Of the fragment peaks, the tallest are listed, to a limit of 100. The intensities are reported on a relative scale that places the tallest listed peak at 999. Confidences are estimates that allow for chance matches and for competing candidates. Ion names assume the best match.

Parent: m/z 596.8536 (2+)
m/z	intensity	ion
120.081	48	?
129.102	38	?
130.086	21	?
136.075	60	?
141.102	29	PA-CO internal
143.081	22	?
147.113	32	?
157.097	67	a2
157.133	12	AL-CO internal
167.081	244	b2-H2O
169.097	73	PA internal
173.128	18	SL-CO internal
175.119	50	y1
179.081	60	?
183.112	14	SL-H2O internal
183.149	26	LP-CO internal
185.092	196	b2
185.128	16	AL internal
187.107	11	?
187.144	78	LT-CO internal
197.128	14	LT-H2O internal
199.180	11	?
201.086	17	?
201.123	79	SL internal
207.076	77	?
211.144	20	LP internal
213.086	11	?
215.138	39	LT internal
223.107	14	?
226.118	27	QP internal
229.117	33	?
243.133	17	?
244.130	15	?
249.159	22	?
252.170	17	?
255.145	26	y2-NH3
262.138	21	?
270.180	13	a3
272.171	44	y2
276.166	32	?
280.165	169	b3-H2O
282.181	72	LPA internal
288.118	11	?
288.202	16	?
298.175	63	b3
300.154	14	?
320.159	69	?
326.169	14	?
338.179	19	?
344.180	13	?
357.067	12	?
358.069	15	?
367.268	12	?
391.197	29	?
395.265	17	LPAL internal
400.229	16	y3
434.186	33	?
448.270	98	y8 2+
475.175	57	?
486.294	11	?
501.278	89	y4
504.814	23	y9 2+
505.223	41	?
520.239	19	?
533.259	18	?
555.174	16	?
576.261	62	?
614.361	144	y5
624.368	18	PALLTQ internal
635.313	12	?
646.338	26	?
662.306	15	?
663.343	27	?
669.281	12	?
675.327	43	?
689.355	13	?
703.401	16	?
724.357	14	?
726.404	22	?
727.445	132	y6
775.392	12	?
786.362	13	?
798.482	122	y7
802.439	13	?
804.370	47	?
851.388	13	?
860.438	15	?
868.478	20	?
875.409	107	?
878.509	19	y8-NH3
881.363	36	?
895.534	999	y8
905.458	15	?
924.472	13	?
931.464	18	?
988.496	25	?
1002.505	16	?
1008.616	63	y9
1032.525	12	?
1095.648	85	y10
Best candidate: PSLPALLTQPR (secure, 99%)
Modifications: none; Calculated mass: 1191.6976 Da; Taxon: Homo sapiens; Neutral mass: 1191.693 Da

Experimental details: The sample was prepared from Homo sapiens. Experimental condition: run type: fraction series; strain: HEK293; material: cells; dose: 250 µg peptide; fraction: 01. Ions fragmented via HCD.